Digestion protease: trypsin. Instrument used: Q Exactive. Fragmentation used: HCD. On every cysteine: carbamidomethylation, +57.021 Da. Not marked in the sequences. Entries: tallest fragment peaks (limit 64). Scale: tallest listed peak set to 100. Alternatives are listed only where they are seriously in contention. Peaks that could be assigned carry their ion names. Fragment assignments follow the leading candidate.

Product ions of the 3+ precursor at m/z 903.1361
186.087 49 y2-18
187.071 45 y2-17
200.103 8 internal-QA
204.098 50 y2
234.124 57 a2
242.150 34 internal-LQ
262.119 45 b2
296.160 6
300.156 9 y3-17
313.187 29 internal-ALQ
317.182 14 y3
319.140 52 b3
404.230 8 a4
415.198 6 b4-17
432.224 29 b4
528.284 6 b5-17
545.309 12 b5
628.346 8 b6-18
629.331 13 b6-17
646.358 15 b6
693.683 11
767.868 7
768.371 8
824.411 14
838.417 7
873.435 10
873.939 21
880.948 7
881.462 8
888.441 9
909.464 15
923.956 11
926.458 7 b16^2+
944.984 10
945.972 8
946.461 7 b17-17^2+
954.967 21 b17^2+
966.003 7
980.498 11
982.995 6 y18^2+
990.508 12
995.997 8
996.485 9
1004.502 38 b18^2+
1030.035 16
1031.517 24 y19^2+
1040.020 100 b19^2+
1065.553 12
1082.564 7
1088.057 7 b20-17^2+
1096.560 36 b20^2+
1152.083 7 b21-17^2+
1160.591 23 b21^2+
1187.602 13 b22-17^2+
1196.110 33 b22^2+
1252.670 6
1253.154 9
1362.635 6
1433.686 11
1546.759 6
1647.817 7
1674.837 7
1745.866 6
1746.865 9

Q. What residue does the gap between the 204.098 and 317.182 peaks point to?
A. The interval measures 113.084 and matches leucine or isoleucine (L/I), residue mass 113.084.

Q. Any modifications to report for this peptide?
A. None to report.

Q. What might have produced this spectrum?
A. NFGLLTPIEQHHAETYGVALQALQG
Chance of being right: 99%